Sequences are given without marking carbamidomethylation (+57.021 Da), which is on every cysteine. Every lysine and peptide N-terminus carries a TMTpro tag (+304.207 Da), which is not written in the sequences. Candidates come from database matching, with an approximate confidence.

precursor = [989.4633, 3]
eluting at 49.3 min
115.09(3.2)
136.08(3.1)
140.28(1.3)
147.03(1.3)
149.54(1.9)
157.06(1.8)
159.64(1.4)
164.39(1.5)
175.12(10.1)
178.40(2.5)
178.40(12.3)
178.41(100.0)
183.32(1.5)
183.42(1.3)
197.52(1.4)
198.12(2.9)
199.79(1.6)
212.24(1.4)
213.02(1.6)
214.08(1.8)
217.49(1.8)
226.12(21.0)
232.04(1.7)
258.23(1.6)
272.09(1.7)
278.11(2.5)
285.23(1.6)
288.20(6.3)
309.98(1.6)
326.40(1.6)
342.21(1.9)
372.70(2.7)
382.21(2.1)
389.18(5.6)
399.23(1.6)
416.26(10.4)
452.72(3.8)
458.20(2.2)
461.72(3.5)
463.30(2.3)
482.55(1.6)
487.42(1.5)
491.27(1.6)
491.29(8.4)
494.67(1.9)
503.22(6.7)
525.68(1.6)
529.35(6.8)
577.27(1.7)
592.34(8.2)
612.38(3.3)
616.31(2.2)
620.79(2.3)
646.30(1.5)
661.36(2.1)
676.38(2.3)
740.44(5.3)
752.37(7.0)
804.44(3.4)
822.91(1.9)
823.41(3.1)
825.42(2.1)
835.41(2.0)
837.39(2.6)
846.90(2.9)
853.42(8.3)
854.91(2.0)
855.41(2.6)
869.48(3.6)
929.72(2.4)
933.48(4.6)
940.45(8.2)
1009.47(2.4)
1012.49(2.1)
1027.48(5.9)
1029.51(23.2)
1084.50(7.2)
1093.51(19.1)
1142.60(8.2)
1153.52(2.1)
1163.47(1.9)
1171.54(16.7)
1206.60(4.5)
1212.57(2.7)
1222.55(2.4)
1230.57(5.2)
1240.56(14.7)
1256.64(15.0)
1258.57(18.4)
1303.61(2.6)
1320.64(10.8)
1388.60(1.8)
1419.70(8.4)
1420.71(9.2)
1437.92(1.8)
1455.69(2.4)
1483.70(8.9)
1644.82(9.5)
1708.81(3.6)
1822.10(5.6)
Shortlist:
- WTCTSSGSSPQYNICEQM(+15.99)IQIR | near certain
Modified residues: oxidation on M18
Elemental formula: C118[13C]7H197N33[15N]2O42S3
Calculated monoisotopic mass: 2965.3693 Da
Mass error: -0.4 ppm
Explained intensity: 58%
Species: Homo sapiens
Observed mass: 2965.368 Da
Residues whose order the peaks leave open: P10-Y12
Ions assigned:
m/z 1029.51: y8-64
m/z 1093.51: y8
m/z 1258.57: b9
m/z 1171.54: b8
m/z 1256.64: y10-64
m/z 1240.56: b9-18
m/z 1320.64: y10
m/z 416.26: y3
m/z 175.12: y1
m/z 1644.82: y13-64
m/z 1420.71: y11-64 isotope
m/z 1483.70: p^2+
m/z 491.29: b1
m/z 1419.70: y11-64
m/z 853.42: b4
m/z 592.34: b2
m/z 1142.60: y9-64
m/z 940.45: b5
m/z 1084.50: b7
m/z 752.37: b3
m/z 529.35: y4
m/z 503.22: int(PQYN)
m/z 288.20: y2
m/z 1027.48: b6
m/z 389.18: int(PQY)
m/z 740.44: y6-64
m/z 1230.57: a9
m/z 933.48: y7
m/z 1206.60: y9
m/z 869.48: y7-64
m/z 1708.81: y13
m/z 804.44: y6
m/z 612.38: y5-64
m/z 136.08: imm(Y)
m/z 823.41: y13-64^2+ isotope
m/z 855.41: y13^2+ isotope
m/z 1303.61: y10-17
m/z 1009.47: b6-18
m/z 463.30: a1
m/z 676.38: y5
m/z 616.31: int(PQYNI)
m/z 825.42: a4
m/z 1153.52: b8-18
m/z 854.91: y13^2+
m/z 835.41: b4-18
m/z 822.91: y13-64^2+
m/z 399.23: y3-17

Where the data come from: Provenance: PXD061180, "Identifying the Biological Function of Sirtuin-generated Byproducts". Organism(s): Homo sapiens. Sample details: strain: HCT116; material: cell lysate; extract: soluble fraction after 48-58 °C heat gradient; multiplexed treatments: water control, O-acetyl-ADP-ribose, ADP-ribose, nicotinamide, NAD, AMP (1 mM each). The proteins were cleaved with trypsin. Instrument: Orbitrap Fusion Lumos; fragmentation: HCD.